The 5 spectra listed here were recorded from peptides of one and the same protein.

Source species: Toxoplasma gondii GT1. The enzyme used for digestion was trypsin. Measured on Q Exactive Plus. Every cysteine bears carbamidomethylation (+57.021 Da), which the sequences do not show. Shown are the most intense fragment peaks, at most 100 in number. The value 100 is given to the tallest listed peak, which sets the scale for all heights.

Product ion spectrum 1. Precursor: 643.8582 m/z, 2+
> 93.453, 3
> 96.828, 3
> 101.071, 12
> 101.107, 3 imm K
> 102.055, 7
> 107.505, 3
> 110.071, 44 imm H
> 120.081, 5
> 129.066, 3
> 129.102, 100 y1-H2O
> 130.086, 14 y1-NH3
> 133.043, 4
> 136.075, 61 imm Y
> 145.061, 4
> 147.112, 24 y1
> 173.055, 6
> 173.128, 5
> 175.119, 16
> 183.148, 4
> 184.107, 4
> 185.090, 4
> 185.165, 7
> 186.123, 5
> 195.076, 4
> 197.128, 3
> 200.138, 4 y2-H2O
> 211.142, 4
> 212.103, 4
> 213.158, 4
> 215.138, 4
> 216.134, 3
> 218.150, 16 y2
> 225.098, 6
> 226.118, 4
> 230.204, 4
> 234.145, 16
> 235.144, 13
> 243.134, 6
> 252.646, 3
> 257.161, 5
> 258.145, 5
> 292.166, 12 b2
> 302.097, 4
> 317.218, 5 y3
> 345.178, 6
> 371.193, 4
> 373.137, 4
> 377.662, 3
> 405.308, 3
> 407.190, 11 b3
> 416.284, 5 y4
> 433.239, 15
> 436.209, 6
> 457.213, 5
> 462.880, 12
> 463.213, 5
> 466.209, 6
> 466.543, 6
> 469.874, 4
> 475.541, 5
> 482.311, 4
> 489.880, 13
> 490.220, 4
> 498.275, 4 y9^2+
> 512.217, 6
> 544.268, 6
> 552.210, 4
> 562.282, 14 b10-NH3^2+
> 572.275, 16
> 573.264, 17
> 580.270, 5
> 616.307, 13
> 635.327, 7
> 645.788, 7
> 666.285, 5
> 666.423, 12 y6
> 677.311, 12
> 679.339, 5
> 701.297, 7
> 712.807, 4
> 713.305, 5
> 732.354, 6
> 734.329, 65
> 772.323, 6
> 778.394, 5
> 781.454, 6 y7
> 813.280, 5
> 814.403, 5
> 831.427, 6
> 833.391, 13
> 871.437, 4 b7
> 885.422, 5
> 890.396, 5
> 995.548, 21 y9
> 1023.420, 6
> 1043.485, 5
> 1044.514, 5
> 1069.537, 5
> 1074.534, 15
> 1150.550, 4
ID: YKDVDHLVVAK (confidence 99%)

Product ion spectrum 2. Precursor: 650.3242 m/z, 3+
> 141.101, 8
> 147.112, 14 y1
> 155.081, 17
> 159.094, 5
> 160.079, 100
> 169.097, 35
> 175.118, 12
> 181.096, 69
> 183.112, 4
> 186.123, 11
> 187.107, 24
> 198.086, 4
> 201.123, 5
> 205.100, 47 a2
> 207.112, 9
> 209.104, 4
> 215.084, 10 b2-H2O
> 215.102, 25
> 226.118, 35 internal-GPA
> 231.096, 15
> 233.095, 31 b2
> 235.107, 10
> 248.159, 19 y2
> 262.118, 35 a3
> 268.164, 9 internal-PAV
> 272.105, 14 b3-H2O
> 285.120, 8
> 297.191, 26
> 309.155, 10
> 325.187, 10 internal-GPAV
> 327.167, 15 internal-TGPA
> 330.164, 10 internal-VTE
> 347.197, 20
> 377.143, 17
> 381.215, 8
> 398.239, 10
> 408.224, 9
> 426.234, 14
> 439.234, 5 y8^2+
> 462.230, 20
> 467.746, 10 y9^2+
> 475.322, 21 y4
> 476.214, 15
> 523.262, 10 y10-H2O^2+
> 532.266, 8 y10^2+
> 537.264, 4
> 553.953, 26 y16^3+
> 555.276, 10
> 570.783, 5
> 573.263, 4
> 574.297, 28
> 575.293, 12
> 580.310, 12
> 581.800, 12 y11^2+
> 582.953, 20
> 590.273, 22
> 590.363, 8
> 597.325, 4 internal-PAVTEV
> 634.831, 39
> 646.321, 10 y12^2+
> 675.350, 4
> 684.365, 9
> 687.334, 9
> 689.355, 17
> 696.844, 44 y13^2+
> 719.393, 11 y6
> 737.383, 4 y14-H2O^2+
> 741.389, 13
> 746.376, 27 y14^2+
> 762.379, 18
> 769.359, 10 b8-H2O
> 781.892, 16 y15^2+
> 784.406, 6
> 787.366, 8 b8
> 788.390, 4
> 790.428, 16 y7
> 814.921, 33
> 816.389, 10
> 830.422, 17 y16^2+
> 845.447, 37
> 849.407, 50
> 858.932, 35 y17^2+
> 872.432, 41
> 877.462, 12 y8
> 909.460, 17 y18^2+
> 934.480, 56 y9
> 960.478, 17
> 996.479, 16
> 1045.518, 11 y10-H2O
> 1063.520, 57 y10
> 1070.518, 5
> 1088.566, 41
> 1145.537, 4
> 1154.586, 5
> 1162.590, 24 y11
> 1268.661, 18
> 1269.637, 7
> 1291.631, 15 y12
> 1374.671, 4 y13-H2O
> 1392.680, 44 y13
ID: MTGPAVTEVEGSAEDKVTK (confidence 99%)

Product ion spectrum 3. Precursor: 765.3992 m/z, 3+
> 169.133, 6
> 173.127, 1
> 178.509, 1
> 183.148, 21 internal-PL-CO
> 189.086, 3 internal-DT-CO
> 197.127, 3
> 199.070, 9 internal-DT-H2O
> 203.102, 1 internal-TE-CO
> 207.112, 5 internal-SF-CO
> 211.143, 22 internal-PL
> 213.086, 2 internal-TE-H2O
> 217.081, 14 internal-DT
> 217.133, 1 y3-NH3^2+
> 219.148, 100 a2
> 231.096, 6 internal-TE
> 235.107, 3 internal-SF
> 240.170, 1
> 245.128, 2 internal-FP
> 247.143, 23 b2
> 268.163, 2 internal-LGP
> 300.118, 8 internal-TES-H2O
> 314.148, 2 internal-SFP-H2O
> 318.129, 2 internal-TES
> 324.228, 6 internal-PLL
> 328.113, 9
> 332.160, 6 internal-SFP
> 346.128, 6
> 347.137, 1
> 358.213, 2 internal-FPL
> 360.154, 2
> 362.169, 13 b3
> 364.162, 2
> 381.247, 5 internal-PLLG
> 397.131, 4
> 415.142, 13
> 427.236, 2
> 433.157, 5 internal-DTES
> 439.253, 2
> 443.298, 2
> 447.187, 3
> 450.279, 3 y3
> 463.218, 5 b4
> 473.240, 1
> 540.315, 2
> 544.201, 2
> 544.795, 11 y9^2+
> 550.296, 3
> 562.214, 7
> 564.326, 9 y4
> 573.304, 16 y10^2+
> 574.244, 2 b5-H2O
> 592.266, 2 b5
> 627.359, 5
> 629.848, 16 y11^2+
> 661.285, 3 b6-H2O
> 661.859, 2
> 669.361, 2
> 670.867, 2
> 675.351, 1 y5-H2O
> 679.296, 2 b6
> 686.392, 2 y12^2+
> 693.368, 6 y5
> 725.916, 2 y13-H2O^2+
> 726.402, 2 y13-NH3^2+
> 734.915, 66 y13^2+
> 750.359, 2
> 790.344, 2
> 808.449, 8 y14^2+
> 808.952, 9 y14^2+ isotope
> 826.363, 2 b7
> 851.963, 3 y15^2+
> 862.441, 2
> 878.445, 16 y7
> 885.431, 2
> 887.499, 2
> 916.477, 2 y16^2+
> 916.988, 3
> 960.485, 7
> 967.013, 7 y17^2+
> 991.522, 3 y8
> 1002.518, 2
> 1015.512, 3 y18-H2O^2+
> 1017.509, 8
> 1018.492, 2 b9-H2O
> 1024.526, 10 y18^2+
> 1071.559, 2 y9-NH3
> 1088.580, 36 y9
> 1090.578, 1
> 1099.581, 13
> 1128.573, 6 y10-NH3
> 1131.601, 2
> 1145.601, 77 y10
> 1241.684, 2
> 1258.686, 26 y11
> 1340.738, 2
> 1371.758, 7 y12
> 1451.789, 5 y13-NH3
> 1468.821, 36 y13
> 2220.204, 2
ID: FVDTESFPLLGPINAENFRK (confidence 99%)

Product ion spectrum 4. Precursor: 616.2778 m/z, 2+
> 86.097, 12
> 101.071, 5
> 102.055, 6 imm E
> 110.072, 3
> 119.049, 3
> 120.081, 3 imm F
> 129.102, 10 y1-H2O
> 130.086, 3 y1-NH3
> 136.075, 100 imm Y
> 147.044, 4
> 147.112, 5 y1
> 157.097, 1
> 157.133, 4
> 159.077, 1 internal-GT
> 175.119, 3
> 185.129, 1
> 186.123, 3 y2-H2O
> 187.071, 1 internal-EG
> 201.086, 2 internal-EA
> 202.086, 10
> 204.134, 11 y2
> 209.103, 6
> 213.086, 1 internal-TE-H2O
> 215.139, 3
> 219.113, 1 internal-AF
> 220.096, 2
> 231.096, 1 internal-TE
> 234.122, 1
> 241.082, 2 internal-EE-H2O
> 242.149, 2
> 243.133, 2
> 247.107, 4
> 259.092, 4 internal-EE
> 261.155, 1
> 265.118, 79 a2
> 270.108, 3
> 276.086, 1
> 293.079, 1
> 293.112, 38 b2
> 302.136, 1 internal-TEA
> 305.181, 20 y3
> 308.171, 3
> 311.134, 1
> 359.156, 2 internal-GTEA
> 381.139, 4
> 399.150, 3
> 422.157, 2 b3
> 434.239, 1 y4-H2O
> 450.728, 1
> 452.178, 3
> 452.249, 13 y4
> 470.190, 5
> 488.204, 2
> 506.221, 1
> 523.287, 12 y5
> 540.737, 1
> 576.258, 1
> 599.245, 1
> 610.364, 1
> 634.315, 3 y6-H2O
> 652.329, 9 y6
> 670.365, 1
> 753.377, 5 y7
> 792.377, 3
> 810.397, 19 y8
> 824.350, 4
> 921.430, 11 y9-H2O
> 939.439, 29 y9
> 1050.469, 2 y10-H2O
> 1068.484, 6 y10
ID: YEEGTEAFTGK (confidence 99%)

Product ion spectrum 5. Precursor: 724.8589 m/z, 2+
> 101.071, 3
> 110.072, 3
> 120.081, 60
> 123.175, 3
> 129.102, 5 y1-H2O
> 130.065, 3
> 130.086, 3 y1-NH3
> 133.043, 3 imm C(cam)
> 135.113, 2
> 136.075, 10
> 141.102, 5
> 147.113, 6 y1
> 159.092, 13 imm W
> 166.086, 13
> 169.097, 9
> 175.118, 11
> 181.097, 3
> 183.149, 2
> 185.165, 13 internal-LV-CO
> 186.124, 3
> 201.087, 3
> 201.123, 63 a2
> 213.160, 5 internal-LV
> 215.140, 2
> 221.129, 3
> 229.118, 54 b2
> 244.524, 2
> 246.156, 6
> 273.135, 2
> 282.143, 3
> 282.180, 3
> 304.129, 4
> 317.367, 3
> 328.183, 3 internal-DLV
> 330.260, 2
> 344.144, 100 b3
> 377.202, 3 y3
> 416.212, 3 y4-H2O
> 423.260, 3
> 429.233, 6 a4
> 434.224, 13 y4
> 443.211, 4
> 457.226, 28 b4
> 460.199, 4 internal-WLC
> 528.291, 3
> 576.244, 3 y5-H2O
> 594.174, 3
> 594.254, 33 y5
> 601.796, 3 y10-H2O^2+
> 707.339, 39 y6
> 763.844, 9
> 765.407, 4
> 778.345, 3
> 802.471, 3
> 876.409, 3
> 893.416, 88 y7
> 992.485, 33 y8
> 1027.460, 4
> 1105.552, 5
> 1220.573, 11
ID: DLDLVWLCGTEK (confidence 99%)

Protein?
Protein disulfide-isomerase (TGGT1_211680, A0A125YQI9).

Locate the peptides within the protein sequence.
MTGPAVTEVEGSAEDKVTK (132-150), YEEGTEAFTGK (200-210), FVDTESFPLLGPINAENFRK (218-237), DLDLVWLCGTEK (242-253), YKDVDHLVVAK (397-407).

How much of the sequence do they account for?
15%, that is 73 of 471 residues.